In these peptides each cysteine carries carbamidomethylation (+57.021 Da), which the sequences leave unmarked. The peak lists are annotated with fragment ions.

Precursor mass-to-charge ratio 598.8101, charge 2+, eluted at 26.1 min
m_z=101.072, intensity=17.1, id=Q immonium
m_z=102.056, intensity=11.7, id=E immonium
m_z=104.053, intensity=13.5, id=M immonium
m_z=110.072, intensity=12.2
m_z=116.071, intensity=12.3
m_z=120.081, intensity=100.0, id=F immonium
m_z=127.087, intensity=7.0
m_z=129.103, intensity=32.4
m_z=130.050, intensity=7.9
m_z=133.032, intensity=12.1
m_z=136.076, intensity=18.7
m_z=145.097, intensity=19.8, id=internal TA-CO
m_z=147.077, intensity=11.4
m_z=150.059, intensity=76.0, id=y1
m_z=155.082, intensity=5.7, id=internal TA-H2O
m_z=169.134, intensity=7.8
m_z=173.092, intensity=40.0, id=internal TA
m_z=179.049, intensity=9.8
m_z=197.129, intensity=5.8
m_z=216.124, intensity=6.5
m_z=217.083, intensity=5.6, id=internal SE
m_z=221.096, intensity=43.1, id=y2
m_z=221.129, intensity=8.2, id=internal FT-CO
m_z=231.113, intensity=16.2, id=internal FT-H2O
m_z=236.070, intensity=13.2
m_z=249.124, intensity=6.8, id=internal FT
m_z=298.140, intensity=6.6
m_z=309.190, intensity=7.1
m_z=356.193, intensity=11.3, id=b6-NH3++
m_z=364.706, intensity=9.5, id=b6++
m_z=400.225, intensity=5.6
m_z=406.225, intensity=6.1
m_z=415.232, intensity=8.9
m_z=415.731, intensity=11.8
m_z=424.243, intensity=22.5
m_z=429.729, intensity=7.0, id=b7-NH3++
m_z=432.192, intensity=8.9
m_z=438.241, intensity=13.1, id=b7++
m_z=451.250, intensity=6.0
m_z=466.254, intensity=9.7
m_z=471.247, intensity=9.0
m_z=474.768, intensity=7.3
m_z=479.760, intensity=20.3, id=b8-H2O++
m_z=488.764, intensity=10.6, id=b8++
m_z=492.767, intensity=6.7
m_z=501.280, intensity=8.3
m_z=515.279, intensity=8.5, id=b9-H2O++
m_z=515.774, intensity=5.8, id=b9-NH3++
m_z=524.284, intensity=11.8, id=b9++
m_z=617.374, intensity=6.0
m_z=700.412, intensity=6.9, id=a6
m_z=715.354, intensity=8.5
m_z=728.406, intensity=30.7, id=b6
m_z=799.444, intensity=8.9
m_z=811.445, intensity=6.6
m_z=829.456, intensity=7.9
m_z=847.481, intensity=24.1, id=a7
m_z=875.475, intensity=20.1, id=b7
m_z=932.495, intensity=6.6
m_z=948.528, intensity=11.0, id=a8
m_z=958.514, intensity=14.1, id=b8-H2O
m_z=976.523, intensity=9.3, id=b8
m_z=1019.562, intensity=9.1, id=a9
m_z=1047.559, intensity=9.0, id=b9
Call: KRVSEQFTAM
Chance of being right: 80%

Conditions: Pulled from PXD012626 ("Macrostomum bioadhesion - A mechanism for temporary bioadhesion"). The analysed material came from Macrostomum lignano. The study identifies the proteins behind temporary adhesion in the flatworm Macrostomum lignano. Adhesive footprints from intact and tail-amputated worms, deglycosylated tail tissue, and lectin PNA pull-downs with blocked-lectin controls were analysed by LC-MS/MS after digestion with different proteases. Sample details: strain: DV1; material: tail tissue; extract: deglycosylated. Digestion protease: Lys-N. Fragmentation was carried out by HCD, with Q Exactive as the instrument.